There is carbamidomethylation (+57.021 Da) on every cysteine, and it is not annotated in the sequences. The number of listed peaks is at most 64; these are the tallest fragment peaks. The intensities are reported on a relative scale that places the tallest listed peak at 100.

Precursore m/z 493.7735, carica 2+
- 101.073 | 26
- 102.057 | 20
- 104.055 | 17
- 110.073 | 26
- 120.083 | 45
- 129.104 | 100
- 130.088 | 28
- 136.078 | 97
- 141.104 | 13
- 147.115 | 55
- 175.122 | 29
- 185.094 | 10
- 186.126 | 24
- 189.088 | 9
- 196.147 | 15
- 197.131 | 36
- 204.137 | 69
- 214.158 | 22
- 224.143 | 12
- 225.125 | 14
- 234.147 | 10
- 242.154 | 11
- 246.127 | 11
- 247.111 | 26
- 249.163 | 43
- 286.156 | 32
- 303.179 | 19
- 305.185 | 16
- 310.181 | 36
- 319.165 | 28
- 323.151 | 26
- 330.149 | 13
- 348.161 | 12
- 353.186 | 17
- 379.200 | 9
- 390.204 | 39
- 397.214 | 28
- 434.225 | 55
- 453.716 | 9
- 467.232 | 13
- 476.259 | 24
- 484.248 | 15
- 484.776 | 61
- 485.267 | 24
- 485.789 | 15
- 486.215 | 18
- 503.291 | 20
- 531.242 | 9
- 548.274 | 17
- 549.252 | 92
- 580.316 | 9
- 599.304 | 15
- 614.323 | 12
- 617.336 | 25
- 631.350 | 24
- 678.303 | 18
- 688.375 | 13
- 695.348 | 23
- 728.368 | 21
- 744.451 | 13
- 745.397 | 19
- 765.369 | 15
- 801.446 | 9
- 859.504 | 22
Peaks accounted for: y1 +K at 147.12; y2 +G at 204.14; y3 +D at 319.17; y4 +A at 390.20; y5 +I at 503.29; y6 +N at 617.34; y7 +Q at 745.40; b2 +QL at 242.15; y1-H2O at 129.10; y1-NH3 at 130.09; y2-H2O at 186.13; y7-NH3 at 728.37; b2-H2O at 224.14; b2-NH3 at 225.13; b3-NH3 at 353.19; b4-NH3 at 467.23; b5-NH3 at 580.32; a1 at 101.07; a2 at 214.16; p-H2O(2+) at 484.78; p-NH3(2+) at 485.27
Proposed peptides: {"QLQNIADGK": "near certain"}
Mods: none; Precursor error: +13.4 ppm; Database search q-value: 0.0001; Residues whose order the peaks leave open: Q1-L2
Probable co-eluting peptide: ANHYLNSEDMQR, charge 3, m/z 493.23; its peaks: y1 at 175.12; b3 at 323.15; y3 at 434.23; b4 at 486.22; y4 at 549.25; b5 at 599.30

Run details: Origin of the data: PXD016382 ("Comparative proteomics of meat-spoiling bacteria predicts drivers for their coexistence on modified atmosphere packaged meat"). Sample conditions: material: bacterial cells; medium: meat simulation medium; time: exponential growth phase. The proteins had been digested by trypsin. Tandem mass spectra were obtained on Q Exactive HF-X by means of HCD fragmentation.